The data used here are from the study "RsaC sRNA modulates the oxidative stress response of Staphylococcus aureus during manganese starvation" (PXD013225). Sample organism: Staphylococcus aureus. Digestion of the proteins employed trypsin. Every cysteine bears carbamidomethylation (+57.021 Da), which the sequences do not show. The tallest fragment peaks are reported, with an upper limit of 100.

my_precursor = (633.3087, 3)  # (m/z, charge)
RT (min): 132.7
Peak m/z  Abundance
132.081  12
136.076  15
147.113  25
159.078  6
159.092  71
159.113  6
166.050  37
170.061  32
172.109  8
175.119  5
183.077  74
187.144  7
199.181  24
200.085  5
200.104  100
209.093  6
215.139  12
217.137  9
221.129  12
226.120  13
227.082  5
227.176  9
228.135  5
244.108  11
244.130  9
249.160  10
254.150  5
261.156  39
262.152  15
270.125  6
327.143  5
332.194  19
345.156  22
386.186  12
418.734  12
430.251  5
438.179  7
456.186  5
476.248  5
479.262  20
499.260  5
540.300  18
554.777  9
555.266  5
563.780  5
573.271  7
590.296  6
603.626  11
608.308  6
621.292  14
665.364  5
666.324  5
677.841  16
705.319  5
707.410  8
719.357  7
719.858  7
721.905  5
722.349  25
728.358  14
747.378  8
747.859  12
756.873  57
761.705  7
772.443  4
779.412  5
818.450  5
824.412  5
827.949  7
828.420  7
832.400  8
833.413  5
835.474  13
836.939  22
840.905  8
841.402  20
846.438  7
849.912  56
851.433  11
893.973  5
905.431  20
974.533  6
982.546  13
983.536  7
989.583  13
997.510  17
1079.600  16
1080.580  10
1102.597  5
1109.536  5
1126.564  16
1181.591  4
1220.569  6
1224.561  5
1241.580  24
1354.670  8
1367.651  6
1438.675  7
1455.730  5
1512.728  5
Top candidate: AQWGTLDEFKNEFANK
Estimated probability: 0.99
Could also be: -
Elemental formula: C86H124N22O27
Neutral mass: 1896.904 Da
Residues whose order the peaks leave open: A1-Q2, F9-K10
Assigned peaks: b2 200.104; b2-NH3 183.077; imm. W 159.092; y13++ 756.873; y14++ 849.912; y2 261.156; y1 147.113; y6 722.349; y10 1241.580; int WGT 345.156; y4 479.262; y14-NH3++ 841.402; y15-NH3++ 905.431; y3 332.194; y8 997.510; y9 1126.564; y11++ 677.841; y12++ 728.358; y10++ 621.292; b3 386.186; int TL 215.139; y13-H2O++ 747.859; int WG 244.108; y2-NH3 244.130; y9-H2O++ 554.777; y11 1354.670; y14-H2O++ 840.905; a2 172.109; int TL-CO 187.144; y12-NH3 1438.675; y12-NH3++ 719.858; y12-H2O++ 719.357; y5 608.308; int GT 159.078; y5-H2O 590.296; int WGT-H2O 327.143; y10-NH3 1224.561; y13 1512.728; y9++ 563.780; y7-NH3 833.413; y8++ 499.260; y9-NH3 1109.536; y6-NH3 705.319; y12 1455.730; y9-NH3++ 555.266